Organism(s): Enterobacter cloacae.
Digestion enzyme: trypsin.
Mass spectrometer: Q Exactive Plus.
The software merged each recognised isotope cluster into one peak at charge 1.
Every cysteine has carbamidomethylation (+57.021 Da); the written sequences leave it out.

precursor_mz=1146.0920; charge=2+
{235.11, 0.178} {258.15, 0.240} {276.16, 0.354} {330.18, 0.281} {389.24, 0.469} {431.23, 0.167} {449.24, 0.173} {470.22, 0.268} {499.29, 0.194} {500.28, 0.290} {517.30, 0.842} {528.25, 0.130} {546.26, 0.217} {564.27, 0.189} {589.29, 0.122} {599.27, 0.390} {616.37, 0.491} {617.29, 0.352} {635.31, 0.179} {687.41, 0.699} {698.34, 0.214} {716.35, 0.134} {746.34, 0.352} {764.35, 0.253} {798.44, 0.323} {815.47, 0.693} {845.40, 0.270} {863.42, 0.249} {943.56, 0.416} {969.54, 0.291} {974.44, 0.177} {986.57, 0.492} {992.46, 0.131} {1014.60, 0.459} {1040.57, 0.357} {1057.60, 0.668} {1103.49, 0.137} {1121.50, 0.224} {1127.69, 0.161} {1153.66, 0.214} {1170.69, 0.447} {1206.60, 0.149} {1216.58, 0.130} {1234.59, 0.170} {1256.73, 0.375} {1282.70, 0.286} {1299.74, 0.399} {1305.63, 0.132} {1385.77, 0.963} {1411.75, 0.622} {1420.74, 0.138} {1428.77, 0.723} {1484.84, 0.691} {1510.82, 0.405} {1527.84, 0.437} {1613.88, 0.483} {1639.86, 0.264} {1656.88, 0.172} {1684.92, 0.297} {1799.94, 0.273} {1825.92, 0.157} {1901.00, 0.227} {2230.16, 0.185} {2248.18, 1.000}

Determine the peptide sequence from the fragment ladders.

Neutral precursor mass: 2290.169 Da, from m/z 1146.0920 at charge 2+.

y series (read from the C-terminus; start 19.018, water plus a proton):
y2 276.16: +257.14 = a gap (could be E + K, or R + T, in either order)
y3 389.24: +113.08 = L/I
y4 517.30: +128.06 = Q
y5 616.37: +99.07 = V
y6 687.41: +71.04 = A
y7 815.47: +128.06 = Q
y8 986.57: +171.10 = K(+43.01)
y9 1057.60: +71.03 = A
y10 1170.69: +113.09 = L/I
y11 1299.74: +129.05 = E
y12 1428.77: +129.03 = E
y13 1527.84: +99.07 = V
y14 1656.88: +129.04 = E
Remainder from the last y ion to MH+: 634.30 = a gap, left open

b ladder, read from the N-terminal end, beginning with a proton (1.007):
b2 235.11: +234.10 = a gap (could be A + Y, or F + S, or H + P, in either order)
b4 449.24: +214.13 = a gap (could be L/I + T, in either order)
b5 564.27: +115.03 = D
b6 635.31: +71.04 = A
b7 764.35: +129.04 = E
b8 863.42: +99.07 = V
b9 992.46: +129.04 = E
b10 1121.50: +129.04 = E
b11 1234.59: +113.09 = L/I
b12 1305.63: +71.04 = A

Reading, N- to C-terminus: <gap 234.10><gap 214.13>DAEVEELAK(+43.01)QAVQL<gap 257.14> (unresolved stretches are given as masses). L = Leu or Ile.

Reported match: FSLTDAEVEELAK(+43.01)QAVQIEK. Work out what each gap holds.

FS weighs 234.100, for the gap of 234.10.
LT weighs 214.132, for the gap of 214.13.
EK weighs 257.138, for the gap of 257.14.
Total: 2290.169 Da calculated, 2290.169 Da from the precursor.

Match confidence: very likely
Fragment matches:
b2 235.11
y2-H2O 258.15
y2 276.16
b3-H2O 330.18
y3 389.24
b4-H2O 431.23
b4 449.24
y4-H2O 499.29
y4-NH3 500.28
y4 517.30
b5-H2O 546.26
b5 564.27
y5 616.37
b6-H2O 617.29
b6 635.31
y6 687.41
b7-H2O 746.34
b7 764.35
y7-NH3 798.44
y7 815.47
b8-H2O 845.40
b8 863.42
y8-NH3 969.54
b9-H2O 974.44
y8 986.57
b9 992.46
y9-NH3 1040.57
y9 1057.60
b10-H2O 1103.49
b10 1121.50
y10-NH3 1153.66
y10 1170.69
b11-H2O 1216.58
b11 1234.59
y11-NH3 1282.70
y11 1299.74
b12 1305.63
y12-NH3 1411.75
y12 1428.77
y13-NH3 1510.82
y13 1527.84
y14-NH3 1639.86
y14 1656.88
y16-NH3 1825.92